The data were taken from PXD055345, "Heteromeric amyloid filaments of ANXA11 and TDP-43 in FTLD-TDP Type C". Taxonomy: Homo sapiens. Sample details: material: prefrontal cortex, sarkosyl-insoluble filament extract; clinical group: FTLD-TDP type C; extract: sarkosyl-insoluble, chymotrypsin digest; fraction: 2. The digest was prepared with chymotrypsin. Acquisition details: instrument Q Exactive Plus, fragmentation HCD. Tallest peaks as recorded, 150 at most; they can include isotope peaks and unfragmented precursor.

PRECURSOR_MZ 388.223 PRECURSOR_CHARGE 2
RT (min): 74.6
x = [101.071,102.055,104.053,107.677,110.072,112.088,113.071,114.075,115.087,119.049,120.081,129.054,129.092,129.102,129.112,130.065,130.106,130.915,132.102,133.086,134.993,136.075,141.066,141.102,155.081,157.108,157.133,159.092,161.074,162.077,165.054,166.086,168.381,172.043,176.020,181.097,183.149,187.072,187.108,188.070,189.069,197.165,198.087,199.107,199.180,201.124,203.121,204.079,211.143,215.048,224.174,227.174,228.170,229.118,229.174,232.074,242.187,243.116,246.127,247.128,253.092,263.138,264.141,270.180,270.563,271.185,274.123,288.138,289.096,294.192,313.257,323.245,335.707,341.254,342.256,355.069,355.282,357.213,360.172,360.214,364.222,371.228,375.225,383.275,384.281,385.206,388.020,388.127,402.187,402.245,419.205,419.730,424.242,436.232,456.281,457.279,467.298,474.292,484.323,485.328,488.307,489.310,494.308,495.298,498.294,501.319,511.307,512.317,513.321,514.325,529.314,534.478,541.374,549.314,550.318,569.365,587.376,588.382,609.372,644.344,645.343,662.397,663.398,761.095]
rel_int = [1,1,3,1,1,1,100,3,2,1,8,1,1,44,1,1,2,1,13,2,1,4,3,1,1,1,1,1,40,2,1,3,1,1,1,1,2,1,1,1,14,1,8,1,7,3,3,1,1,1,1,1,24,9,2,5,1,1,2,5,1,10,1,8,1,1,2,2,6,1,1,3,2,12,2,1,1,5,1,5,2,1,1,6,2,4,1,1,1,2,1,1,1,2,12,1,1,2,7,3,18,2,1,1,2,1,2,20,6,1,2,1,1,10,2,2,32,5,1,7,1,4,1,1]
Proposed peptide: GMVKIDL (95%); GMVKLDL (5%)
The I/L forms fit the peaks equally well.
Mods: none
Monoisotopic mass: 774.4310 Da
Bonds covered: 5 of 6
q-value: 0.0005
Fragment assignments, assuming the first:
  132.102 y1+
  247.128 y2+
  360.214 y3+
  488.307 y4+
  587.376 y5+
  294.192 y5++
  189.069 b2+
  288.138 b3+
  529.314 b5+
  644.344 b6+
  229.118 y2-H2O+
  569.365 y5-H2O+
  511.307 b5-H2O+
  161.074 a2+
  501.319 a5+
  341.254 int VKI
  357.213 int KID
  456.281 int VKID
  104.053 Imm-M
  162.077 a2+ isotope
  342.256 int VKI isotope
  489.310 y4+ isotope
  588.382 y5+ isotope
  645.343 b6+ isotope